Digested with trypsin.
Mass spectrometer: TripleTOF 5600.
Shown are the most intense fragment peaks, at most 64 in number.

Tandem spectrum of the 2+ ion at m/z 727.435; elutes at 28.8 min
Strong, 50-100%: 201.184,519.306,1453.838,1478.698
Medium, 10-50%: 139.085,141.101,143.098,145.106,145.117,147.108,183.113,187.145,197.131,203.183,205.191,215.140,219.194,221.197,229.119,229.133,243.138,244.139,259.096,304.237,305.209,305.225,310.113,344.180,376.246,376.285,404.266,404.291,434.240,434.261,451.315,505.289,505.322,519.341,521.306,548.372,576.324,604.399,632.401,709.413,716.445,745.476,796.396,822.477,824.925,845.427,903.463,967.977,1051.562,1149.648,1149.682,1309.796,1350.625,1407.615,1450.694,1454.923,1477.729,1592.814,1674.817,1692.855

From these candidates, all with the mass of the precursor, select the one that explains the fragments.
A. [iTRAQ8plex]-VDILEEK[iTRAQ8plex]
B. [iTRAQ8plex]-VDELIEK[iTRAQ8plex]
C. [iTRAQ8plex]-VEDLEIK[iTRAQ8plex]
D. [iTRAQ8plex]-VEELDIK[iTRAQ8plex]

Choice A ([iTRAQ8plex]-VDILEEK[iTRAQ8plex]).

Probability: 0.99
Labelled peaks: 305.209 cleaved tag | 376.285 a1 | 404.291 b1 | 451.315 y1 | 519.306 b2 | 604.399 a3 | 632.401 b3 | 709.413 y3 | 745.476 b4 | 822.477 y4